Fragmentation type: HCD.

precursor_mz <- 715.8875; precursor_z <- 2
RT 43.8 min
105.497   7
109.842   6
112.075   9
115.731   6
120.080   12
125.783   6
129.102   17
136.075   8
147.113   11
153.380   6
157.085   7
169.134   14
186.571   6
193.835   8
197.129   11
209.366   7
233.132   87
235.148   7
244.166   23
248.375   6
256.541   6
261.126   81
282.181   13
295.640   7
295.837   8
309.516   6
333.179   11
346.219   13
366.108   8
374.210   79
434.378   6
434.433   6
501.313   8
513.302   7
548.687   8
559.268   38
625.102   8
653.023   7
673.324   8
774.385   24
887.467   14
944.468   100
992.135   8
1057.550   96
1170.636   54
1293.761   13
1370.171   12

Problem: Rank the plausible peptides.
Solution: {"M[Oxidation]LILGITNPEGEK": 0.90}

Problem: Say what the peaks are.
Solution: y9 at 944.468, y10 at 1057.550, a2 at 233.132, b2 at 261.126, b3 at 374.210, y11 at 1170.636, y5 at 559.268, y1-H2O at 129.102, a3 at 346.219, y1 at 147.113, b2-CH4SO at 197.129, y3 at 333.179

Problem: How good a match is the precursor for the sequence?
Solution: Referenced to the computed m/z of 715.8816, the error is +8.2 ppm.

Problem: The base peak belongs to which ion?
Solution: The peak at m/z 944.468 is assigned to y9, which represents the last 9 residues (GITNPEGEK), charge 1+.